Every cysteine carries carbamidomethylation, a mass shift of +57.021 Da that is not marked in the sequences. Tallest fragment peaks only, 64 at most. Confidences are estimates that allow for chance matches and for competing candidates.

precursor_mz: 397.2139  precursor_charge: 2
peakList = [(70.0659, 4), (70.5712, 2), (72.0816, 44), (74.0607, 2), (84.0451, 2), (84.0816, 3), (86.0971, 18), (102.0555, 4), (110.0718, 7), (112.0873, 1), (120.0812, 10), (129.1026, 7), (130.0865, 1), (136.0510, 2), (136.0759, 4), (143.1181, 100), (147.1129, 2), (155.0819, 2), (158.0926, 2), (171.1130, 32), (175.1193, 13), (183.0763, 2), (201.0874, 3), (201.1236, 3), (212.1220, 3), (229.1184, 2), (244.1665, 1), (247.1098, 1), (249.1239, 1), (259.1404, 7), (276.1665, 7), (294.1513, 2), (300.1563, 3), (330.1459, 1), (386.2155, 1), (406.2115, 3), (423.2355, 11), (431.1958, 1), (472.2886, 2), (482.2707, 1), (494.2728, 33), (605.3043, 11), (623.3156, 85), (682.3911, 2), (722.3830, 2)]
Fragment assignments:
175.1193: y1+ +R
276.1665: y2+ +T
423.2355: y3+ +F
494.2728: y4+ +A
623.3156: y5+ +E
722.3830: y6+ +V
171.1130: b2+ +AV
300.1563: b3+ +E
158.0926: y1-NH3+
259.1404: y2-NH3+
406.2115: y3-NH3+
605.3043: y5-H2O+
143.1181: a2+
183.0763: internal EA-H2O
201.0874: internal EA
201.1236: internal VE-CO
229.1184: internal VE
249.1239: internal FT
72.0816: imm(V)
74.0607: imm(T)
84.0451: imm(E-H2O)
102.0555: imm(E)
112.0873: imm(R-NH3)
120.0812: imm(F)
Plausible peptides:
1. AVEAFTR, very strong
Modifications: none
Molecular formula: C35H56N10O11
Cleavages seen: 6 of 6
Observed mass: 792.413 Da

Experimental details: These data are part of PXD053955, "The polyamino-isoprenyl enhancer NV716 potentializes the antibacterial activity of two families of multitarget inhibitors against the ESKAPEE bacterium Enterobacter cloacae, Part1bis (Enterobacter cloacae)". The sample was taken from Enterobacter cloacae. Sample conditions: strain: ATCC 23355; material: cell lysate; extract: streptavidin enrichment of click-labelled proteins. Enzymatic digestion was performed using trypsin. Data acquired on Q Exactive Plus. Fragment peaks have been charge-reduced to 1+ wherever their charge could be determined.